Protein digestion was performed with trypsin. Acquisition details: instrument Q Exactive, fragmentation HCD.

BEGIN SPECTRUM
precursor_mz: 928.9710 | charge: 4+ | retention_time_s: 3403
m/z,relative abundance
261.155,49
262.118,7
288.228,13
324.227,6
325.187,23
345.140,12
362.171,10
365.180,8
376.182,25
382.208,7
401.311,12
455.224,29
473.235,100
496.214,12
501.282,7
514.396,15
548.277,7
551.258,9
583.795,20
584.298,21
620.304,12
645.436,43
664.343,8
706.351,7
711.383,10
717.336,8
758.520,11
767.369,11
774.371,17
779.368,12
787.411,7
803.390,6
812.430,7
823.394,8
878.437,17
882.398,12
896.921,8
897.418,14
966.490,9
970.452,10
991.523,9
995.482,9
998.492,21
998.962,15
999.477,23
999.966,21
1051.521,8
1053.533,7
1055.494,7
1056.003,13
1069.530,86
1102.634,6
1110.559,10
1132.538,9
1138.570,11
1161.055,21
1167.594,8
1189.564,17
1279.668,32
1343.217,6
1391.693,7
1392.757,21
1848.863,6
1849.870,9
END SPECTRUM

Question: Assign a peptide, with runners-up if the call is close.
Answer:
#1 FVDVIHTDAAPIIPNLGFGMSQTVGHLDFFPN(+0.98)GGK, very strong

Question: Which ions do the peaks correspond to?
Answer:
- y3, 261.155
- y4, 376.182
- y5, 473.235
- y6, 620.304
- y7, 767.369
- y8, 882.398
- y9, 995.482
- y10, 1132.538
- y11, 1189.564
- y17++, 896.921
- y18++, 970.452
- y19++, 998.962
- y22++, 1161.055
- y22+++, 774.371
- b3, 362.171
- b6, 711.383
- b7, 812.430
- b9, 998.492
- b10, 1069.530
- b11++, 583.795
- b12, 1279.668
- b13, 1392.757
- b8-H2O++, 455.224
- b10-H2O, 1051.521
- int GFG, 262.118
- int PII, 324.227
- int IPN, 325.187
- int PNLG, 382.208
- b11++ M+1, 584.298
- y17++ M+1, 897.418

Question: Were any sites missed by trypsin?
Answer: No missed sites.

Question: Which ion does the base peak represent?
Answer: For m/z 473.235, the assignment is y5: the last 5 residues (PNGGK), charge 1+.